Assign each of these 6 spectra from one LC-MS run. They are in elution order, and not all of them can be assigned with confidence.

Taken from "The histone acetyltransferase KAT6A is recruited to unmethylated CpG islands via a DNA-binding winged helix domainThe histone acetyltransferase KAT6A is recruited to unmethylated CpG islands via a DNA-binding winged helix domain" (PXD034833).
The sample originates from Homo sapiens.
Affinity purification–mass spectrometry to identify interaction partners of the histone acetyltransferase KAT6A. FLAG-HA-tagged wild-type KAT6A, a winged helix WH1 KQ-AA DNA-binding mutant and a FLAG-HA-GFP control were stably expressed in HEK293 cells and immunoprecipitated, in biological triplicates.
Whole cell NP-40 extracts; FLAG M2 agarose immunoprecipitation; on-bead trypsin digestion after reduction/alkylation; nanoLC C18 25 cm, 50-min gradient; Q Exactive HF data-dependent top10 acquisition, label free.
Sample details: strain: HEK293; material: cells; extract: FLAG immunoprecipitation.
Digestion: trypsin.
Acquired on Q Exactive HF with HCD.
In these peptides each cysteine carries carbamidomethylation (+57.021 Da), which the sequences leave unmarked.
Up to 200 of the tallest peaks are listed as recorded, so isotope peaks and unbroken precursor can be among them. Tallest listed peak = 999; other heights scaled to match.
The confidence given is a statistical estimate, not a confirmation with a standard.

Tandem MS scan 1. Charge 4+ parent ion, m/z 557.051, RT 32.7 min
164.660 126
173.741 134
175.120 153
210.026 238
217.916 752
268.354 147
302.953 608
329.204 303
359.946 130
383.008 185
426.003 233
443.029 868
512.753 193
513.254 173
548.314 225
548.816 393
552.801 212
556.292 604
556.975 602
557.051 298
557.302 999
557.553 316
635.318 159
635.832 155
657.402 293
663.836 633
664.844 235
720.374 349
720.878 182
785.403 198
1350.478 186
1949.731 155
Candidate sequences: unknown

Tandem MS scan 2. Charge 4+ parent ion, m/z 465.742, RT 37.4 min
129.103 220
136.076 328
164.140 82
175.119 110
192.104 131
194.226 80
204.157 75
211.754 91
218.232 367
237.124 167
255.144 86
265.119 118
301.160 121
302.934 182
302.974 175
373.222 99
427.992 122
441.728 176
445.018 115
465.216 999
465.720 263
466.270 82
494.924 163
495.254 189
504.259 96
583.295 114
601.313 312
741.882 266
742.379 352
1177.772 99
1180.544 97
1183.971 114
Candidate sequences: {"IYTPGRKEQGEPMTPR": 0.90}
Theoretical neutral mass: 1858.9360 Da
Intensity explained: 37%
Cleavages seen: 5 of 15
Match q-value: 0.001
Stretches of unproven order: I1-T3, P4-E11, T14-P15
Marked peaks: 136.076 immonium Y, 175.119 y1, 255.144 y2-NH3, 301.160 y5²⁺, 373.222 y3, 494.924 y13³⁺, 495.254 y13³⁺ 13C, 504.259 y4, 583.295 y5-H2O, 601.313 y5, 741.882 y13²⁺, 742.379 y13²⁺ 13C

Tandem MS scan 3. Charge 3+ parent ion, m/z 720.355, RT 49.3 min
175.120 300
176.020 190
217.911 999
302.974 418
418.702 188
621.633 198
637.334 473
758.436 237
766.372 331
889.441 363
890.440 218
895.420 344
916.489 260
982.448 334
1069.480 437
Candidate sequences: {"KITLSSQSASSSSEEGYLER": 0.90}
Theoretical neutral mass: 2158.0390 Da
Intensity explained: 46%
Cleavages seen: 7 of 19
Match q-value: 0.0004
Stretches of unproven order: K1-Q7, S8-S11, G16-E19
Marked peaks: 175.120 y1, 637.334 y5, 758.436 b7, 766.372 y6, 895.420 y7, 982.448 y8, 1069.480 y9

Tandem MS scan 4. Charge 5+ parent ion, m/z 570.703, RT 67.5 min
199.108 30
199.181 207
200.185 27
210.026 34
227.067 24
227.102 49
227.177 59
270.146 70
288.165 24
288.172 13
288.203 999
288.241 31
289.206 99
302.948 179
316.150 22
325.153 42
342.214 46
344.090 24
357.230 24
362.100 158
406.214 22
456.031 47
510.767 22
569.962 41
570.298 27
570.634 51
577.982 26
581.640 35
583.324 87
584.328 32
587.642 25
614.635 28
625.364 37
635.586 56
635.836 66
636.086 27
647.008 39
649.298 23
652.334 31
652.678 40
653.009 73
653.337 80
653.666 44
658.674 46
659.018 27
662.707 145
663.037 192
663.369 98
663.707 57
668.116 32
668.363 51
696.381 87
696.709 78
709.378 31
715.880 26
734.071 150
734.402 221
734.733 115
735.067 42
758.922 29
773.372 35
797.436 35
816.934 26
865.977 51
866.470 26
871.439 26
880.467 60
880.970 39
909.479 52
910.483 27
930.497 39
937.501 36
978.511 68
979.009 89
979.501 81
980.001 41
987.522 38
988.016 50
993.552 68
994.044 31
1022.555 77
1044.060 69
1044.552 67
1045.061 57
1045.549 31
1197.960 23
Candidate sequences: no peptide assigned

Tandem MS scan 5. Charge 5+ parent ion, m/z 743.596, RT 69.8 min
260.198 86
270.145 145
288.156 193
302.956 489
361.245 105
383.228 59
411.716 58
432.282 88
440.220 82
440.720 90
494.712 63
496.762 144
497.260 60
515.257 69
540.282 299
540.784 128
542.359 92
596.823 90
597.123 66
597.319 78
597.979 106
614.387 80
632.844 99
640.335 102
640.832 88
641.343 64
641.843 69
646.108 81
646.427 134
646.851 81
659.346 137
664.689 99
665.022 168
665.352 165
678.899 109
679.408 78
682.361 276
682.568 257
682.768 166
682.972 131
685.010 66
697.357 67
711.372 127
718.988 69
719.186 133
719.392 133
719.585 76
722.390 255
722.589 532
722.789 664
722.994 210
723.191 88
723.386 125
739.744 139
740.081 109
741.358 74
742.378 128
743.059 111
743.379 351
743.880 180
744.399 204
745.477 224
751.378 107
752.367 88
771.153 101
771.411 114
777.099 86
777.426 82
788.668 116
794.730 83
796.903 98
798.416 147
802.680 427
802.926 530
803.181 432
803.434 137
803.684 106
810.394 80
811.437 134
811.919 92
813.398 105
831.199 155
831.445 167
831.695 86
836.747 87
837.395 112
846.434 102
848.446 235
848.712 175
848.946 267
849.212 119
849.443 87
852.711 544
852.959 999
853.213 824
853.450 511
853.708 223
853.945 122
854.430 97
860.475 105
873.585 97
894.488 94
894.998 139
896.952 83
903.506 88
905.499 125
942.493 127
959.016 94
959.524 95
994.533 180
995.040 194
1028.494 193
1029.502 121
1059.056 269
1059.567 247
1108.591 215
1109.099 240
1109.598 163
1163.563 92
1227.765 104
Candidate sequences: no peptide assigned

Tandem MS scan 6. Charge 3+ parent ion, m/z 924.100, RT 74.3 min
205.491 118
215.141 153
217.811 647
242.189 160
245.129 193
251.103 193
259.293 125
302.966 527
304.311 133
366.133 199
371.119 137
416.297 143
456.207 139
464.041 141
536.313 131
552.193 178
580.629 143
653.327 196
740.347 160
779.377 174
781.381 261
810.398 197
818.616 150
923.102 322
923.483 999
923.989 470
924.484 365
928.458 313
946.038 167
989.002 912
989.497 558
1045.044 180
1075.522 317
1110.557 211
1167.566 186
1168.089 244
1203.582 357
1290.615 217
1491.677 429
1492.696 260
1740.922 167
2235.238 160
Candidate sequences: {"YSDADIEPFLKNSSQFFQSYVER": 0.90}
Theoretical neutral mass: 2769.2922 Da
Intensity explained: 43%
Cleavages seen: 13 of 22
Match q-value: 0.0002
Stretches of unproven order: Y1-S2, I6-E7, P8-L10, N12-S13, S19-R23
Marked peaks: 242.189 int. LK, 245.129 int. PF, 251.103 b2, 366.133 b3, 552.193 b5, 653.327 y5, 781.381 y6, 810.398 y13²⁺, 928.458 y7, 989.002 y16²⁺, 989.497 y16²⁺ 13C, 1075.522 y8, 1167.566 y19²⁺, 1203.582 y9, 1290.615 y10, 1491.677 y12